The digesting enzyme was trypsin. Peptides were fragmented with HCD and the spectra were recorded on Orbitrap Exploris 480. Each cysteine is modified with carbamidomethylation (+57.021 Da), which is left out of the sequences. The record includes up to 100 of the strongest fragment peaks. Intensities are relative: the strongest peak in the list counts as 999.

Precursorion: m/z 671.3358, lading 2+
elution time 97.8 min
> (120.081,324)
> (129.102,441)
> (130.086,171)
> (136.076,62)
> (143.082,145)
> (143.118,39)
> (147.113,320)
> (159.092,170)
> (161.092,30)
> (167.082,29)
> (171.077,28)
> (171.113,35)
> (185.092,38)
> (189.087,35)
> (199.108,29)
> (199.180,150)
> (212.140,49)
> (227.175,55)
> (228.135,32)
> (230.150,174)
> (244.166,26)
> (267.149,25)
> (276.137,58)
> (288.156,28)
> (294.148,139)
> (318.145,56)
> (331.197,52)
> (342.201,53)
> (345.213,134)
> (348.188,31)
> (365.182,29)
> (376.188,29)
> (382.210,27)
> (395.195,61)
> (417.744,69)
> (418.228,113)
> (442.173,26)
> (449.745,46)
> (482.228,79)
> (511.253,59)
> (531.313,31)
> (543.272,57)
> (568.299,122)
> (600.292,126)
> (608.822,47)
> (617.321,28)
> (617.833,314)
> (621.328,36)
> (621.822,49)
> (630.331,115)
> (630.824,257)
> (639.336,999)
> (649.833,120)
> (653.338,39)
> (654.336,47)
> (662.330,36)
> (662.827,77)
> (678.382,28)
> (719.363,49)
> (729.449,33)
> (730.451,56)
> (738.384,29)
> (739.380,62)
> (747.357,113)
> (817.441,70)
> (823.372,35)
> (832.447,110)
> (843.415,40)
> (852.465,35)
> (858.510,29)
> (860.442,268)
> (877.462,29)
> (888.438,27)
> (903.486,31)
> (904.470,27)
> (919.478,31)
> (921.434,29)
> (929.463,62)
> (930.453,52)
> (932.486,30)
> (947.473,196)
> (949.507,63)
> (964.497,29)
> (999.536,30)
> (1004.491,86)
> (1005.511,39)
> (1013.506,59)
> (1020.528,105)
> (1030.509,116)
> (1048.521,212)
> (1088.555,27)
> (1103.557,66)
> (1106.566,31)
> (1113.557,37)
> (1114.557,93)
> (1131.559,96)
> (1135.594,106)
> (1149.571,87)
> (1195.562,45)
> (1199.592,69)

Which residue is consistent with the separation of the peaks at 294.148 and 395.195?
The observed gap, 101.047, agrees with the residue mass of threonine (T), 101.048.

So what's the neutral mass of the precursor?
First m/z − 1.00728, then × 2: 1340.657 Da.

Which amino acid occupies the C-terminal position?
Lysine, symbol K.

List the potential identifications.
[Carbamyl]-VWDRFLSTM[Oxidation]K
Estimated probability: 0.90

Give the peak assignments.
147.113: y1
294.148: y2
395.195: y3
482.228: y4
449.745: y7++
1013.506: y8
1199.592: y9
143.082: b1
600.292: b4
747.357: b5
860.442: b6
947.473: b7
1048.521: b8
1195.562: b9
129.102: y1-H2O
130.086: y1-NH3
230.150: y2-CH4SO
276.137: y2-H2O
331.197: y3-CH4SO
418.228: y4-CH4SO
531.313: y5-CH4SO
678.382: y6-CH4SO
417.744: y7-CH4SO++
949.507: y8-CH4SO
1135.594: y9-CH4SO
843.415: b6-NH3
929.463: b7-H2O
930.453: b7-NH3
1030.509: b8-H2O
1131.559: b9-CH4SO
719.363: a5
832.447: a6
919.478: a7
1020.528: a8
639.336: prec-CH4SO++
662.330: prec-H2O++
662.827: prec-NH3++
120.081: F immonium
159.092: W immonium

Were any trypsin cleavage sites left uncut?
1 missed, following R4.

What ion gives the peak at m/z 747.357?
The ion b5 gives the peak at m/z 747.357; it corresponds to the first 5 residues (VWDRF), charge 1+.

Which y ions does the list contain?
y1, y2, y3, y4, y7, y8 and y9.

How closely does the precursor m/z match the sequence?
Error in ppm: +1.7 (calculated m/z 671.3346).